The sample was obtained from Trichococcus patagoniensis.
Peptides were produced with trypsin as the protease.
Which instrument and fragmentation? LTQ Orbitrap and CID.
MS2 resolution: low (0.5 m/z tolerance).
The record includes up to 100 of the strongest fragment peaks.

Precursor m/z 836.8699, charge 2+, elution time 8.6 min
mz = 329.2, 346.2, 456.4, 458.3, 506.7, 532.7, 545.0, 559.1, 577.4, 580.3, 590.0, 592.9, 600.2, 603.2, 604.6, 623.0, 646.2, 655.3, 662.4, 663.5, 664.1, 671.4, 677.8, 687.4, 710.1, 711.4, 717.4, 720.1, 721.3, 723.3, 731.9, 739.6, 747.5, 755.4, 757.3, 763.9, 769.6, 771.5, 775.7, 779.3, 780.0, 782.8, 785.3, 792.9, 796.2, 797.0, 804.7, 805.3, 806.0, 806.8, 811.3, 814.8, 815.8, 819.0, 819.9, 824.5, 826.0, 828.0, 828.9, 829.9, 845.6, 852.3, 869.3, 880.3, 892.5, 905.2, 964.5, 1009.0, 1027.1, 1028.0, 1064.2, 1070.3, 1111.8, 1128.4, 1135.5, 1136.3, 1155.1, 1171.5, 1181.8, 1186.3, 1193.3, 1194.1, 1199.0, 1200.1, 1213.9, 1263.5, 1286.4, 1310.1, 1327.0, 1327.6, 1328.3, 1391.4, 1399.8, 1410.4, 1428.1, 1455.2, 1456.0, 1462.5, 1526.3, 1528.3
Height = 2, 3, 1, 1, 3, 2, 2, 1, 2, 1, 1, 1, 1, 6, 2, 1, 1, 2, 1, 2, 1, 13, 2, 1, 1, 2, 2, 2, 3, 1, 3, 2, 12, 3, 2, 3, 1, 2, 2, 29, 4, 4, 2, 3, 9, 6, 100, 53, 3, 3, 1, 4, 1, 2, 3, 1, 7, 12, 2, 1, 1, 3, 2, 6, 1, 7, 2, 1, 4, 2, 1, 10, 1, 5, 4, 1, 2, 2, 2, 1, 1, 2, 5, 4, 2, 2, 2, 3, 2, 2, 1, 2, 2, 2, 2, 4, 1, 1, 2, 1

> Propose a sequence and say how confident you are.
DTDRDNYM(ox)TAQQAK
Est. probability: 99%
Alternative assignments: n/a

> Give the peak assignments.
y3 (346.2); b5 (603.2); y11²⁺ (671.4); y13²⁺ (779.3); prec-H2O²⁺ (828.0); b7 (880.3); b8 (1027.1); b8 M+1 (1028.0); y9 (1070.3); b9 (1128.4); b12 (1455.2)

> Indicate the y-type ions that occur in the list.
y3, y9, y11 and y13.

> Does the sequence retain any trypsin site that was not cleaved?
Yes: after R4 (1 in all).

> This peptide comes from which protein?
ATP-dependent Clp protease proteolytic subunit (clpP, A0A2T5IN87), residues 168 to 181.

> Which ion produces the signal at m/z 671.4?
Identity of m/z 671.4: y11²⁺ - the last 11 residues (RDNYMTAQQAK), charge 2+.